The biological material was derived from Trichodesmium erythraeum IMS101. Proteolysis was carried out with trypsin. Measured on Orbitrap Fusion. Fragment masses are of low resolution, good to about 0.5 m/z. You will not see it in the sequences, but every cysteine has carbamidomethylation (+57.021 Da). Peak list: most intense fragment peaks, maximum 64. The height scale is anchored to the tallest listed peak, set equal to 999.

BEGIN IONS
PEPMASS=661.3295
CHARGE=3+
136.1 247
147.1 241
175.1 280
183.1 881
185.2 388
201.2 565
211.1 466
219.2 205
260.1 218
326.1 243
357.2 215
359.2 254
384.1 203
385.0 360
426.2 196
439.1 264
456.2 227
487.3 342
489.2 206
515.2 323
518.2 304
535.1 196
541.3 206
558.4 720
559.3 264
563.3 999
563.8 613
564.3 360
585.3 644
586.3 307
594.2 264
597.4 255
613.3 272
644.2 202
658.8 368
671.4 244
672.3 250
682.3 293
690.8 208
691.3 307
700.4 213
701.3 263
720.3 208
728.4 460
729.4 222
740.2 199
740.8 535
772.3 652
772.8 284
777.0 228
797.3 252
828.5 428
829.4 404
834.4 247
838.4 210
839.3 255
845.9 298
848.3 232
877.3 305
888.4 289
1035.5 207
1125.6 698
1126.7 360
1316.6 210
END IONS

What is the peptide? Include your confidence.
EVPLYSEEM[+15.9949]CGLAALKR, very high, 99%

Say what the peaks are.
136.1: immonium Y | 175.1: y_1+ | 201.2: a_2+ | 326.1: b_3+ | 439.1: b_4+ | 487.3: y_4+ | 515.2: y_13+++ | 518.2: y_9++ | 541.3: y_5-NH3+ | 558.4: y_5+ | 559.3: y_5+ 13C | 585.3: y_15+++ | 671.4: y_6+ | 691.3: y_12++ | 728.4: y_7+ | 729.4: y_7+ 13C | 772.3: y_13++ | 877.3: y_15++ | 888.4: y_8+ | 1035.5: y_9+

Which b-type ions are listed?
b3 and b4.

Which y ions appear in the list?
y1, y4, y5, y6, y7, y8, y9, y12, y13 and y15.